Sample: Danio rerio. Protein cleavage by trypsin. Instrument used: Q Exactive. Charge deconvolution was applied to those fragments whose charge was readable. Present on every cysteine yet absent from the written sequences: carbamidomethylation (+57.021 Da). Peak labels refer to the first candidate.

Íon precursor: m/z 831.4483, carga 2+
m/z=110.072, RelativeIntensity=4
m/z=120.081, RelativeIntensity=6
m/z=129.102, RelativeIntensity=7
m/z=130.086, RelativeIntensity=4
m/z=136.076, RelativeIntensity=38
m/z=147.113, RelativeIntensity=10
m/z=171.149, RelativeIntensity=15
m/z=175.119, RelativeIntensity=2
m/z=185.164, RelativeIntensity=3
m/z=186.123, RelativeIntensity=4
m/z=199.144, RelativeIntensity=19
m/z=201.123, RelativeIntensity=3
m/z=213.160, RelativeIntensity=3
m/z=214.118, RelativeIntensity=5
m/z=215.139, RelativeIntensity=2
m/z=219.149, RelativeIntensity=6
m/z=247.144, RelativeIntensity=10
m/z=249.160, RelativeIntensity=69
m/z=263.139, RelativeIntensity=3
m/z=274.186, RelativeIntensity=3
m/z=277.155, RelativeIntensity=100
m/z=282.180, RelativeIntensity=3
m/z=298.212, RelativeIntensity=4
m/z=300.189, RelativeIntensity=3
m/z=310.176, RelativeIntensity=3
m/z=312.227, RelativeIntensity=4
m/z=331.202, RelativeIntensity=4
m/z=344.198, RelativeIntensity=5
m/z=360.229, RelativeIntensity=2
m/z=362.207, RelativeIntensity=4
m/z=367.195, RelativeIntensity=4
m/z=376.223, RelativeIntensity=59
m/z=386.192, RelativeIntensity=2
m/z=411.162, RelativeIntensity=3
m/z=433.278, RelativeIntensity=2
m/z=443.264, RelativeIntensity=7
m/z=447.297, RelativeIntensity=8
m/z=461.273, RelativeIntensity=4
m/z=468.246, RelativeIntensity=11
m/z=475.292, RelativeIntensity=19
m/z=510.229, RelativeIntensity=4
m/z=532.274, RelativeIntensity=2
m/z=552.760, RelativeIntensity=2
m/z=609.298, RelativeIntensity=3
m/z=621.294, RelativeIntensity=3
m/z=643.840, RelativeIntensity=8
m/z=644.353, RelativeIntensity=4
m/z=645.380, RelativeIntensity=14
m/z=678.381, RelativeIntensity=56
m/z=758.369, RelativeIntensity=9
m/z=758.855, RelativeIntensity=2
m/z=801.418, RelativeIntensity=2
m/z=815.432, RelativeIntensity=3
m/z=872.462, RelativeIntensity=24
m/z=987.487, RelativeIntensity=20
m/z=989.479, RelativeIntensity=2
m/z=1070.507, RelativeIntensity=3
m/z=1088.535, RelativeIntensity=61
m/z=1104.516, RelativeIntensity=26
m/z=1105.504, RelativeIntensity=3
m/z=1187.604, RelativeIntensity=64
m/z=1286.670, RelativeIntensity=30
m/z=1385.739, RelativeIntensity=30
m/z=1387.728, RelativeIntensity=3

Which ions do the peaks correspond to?
147.113 (y1 +K), 310.176 (y2 +Y), 367.195 (y3 +G), 468.246 (y4 +T), 678.381 (y6 +PI), 815.432 (y7 +H), 872.462 (y8 +G), 987.487 (y9 +D), 1088.535 (y10 +T), 1187.604 (y11 +V), 1286.670 (y12 +V), 643.840 (y12^2), 1385.739 (y13 +V), 277.155 (b2 +YI), 376.223 (b3 +V), 475.292 (b4 +V), 129.102 (y1-18), 130.086 (y1-17), 249.160 (a2), 447.297 (a4), 171.149 (VV-28 internal), 185.164 (IV-28 internal), 199.144 (VV internal), 201.123 (VT internal), 213.160 (IV internal), 215.139 (IT internal), 282.180 (VVT-18 internal), 298.212 (VVV internal), 300.189 (VVT internal), 312.227 (IVV internal), 411.162 (TDGH internal), 532.274 (PITGY internal), 110.072 (Imm-H), 136.076 (Imm-Y)

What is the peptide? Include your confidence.
YIVVVTDGHPITGYK (firm)